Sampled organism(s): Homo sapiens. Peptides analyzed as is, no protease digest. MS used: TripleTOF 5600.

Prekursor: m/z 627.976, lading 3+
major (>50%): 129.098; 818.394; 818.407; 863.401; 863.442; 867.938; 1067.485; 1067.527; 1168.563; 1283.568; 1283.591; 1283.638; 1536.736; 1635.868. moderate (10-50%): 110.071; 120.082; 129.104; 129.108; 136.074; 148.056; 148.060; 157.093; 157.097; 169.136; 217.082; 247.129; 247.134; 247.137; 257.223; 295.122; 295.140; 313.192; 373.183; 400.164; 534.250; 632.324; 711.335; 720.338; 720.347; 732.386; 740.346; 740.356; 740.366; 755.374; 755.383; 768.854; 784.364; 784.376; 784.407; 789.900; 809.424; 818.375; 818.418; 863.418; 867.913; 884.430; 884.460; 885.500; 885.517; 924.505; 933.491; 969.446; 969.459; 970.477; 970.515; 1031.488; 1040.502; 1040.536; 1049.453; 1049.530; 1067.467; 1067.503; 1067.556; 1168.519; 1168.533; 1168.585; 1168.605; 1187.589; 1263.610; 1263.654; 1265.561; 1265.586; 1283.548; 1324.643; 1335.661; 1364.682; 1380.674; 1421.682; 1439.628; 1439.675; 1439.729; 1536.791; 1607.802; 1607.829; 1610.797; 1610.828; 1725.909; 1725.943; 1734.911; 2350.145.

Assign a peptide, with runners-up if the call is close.
GVDTPWLRDFHDPVVE
Chance of being right: 99%

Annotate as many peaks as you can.
| m/z | ion |
|---|---|
| 148.060 | y1 |
| 247.129 | y2 |
| 755.374 | y12 2+ |
| 1610.797 | y13 |
| 863.418 | y14 2+ |
| 157.097 | b2 |
| 1040.502 | b9 |
| 1187.589 | b10 |
| 1324.643 | b11 |
| 1439.675 | b12 |
| 720.338 | b12 2+ |
| 1536.736 | b13 |
| 768.854 | b13 2+ |
| 818.394 | b14 2+ |
| 867.938 | b15 2+ |
| 1421.682 | b12-H2O |
| 711.335 | b12-H2O 2+ |
| 129.104 | a2 |
| 400.164 | internal-DFH |
| 110.071 | Imm-H |
| 120.082 | Imm-F |